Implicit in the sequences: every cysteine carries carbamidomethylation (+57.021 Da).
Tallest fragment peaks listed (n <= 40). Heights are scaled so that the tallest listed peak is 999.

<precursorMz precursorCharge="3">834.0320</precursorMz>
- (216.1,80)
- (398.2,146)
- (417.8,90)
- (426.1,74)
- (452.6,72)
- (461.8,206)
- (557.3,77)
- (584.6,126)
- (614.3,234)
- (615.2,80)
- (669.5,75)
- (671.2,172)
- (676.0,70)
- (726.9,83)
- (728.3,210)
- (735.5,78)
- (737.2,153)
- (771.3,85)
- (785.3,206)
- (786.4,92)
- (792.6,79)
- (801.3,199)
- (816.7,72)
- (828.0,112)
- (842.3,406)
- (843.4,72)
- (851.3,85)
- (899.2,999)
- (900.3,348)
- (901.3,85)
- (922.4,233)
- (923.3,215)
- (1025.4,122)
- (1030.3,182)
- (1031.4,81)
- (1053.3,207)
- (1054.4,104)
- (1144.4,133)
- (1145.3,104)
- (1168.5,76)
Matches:
- SGPRPGGGAGGAMN[Deamidated]STNMGGGGGGGGGGGPR | long shot
Measured neutral mass: 2499.074 Da
Fragment matches: y7 (557.3) | y9 (671.2) | y10 (728.3) | y11 (785.3) | y12 (842.3) | y13 (899.2) | y14 (1030.3) | y15 (1144.4) | b4 (398.2) | b9 (737.2) | b11 (851.3) | b12 (922.4) | b12++ (461.8) | b13 (1053.3) | b14 (1168.5) | b14++ (584.6) | b18++ (801.3) | b17-H2O++ (726.9) | a13 (1025.4) | y8 or y16-H2O++ (614.3) | p-H2O+++ (828.0) | y11 isotope (786.4) | y12 isotope (843.4) | y13 isotope (900.3) | y14 isotope (1031.4) | b13 isotope (1054.4) | y15 isotope (1145.3)

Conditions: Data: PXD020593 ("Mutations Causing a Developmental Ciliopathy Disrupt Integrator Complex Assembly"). The study covers Drosophila melanogaster and Homo sapiens. Sample details: strain: S2. Digestion protease: trypsin. Measured on Orbitrap Fusion. The fragment scans are low resolution (about ±0.5 m/z).